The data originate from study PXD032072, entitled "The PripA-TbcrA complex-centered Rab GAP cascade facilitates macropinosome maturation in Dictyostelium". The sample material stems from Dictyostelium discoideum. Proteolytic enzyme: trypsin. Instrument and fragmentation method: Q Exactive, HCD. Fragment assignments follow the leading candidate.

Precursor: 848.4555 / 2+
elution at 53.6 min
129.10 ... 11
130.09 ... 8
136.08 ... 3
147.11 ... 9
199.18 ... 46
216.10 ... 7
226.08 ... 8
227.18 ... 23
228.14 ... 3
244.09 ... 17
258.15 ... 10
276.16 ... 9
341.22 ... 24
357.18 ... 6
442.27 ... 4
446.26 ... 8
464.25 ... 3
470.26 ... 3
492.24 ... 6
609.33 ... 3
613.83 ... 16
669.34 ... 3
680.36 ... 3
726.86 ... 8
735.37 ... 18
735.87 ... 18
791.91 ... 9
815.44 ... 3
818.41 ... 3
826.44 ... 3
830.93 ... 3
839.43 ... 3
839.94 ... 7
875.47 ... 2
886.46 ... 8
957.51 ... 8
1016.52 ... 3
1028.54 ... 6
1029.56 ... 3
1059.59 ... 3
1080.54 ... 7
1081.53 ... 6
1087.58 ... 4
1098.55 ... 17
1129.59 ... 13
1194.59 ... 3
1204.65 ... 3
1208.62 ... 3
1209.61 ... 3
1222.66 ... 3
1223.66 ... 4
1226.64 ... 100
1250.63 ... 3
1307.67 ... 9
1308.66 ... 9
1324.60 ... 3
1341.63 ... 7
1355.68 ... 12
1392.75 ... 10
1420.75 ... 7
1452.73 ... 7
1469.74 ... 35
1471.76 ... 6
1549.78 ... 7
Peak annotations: no assignments
Sequence: no reliable match
Precursor neutral mass: 1694.896 Da